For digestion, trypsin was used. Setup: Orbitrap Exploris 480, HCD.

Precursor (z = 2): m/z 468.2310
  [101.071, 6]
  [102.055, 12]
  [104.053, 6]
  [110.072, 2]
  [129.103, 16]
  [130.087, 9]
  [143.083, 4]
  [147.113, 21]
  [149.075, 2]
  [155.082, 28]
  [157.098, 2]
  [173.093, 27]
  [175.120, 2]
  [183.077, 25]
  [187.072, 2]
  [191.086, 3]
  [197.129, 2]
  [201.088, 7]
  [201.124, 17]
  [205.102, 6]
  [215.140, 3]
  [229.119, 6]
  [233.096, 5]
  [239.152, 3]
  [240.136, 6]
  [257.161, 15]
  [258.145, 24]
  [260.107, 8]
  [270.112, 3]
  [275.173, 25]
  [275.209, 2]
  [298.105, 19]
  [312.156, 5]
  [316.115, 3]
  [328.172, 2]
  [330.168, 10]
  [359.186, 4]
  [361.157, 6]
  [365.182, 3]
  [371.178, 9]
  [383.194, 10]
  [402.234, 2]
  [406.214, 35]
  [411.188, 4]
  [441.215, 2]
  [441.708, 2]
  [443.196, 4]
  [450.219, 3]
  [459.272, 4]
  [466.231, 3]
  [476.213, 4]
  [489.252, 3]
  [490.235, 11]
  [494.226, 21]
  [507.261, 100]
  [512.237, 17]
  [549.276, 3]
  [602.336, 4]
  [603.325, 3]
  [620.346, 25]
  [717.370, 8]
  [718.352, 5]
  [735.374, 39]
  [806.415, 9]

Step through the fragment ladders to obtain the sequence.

From precursor m/z 468.2310 and charge 2+, the neutral mass comes to 934.447 Da.

y series, C-terminal end first, starting from the mass of water plus a proton (19.018):
y1 147.113: +128.095 = K
y2 275.173: +128.060 = Q
y3 406.214: +131.041 = M
y4 507.261: +101.047 = T
y5 620.346: +113.085 = L/I
y6 735.374: +115.028 = D
y7 806.415: +71.041 = A
From the end of the y ladder to the whole peptide (MH+): 129.04 = E

b ions read from the N-terminal end; the starting point is a proton (1.007):
b2 201.088: +200.081 = maybe A + E, or C + P; order not shown
b3 316.115: +115.027 = D

The matched peptide reads EADLTMQK and has a calculated mass of 934.443 Da. Caveat: nothing in these steps tells L from I.

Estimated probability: 99%
What each peak is: immonium Q (101.071), a1 (102.055), immonium M (104.053), y1-18 (129.103), y1-17 (130.087), y1 (147.113), a2 (173.093), b2-18 (183.077), int. AD (187.072), int. LT-18 (197.129), b2 (201.088), int. DL-28 (201.124), int. TM-28 (205.102), int. LT (215.140), int. DL (229.119), int. TM (233.096), y2-18 (257.161), y2-17 (258.145), int. MQ (260.107), y2 (275.173), b3-18 (298.105), int. DLT-18 (312.156), b3 (316.115), int. DLT (330.168), y6-18^2 (359.186), int. TMQ (361.157), y3 (406.214), b4-18 (411.188), y4-18 (489.252), y4-17 (490.235), y4 (507.261), b5-18 (512.237), y5-18 (602.336), y5-17 (603.325), y5 (620.346), y6-18 (717.370), y6-17 (718.352), y6 (735.374), y7 (806.415)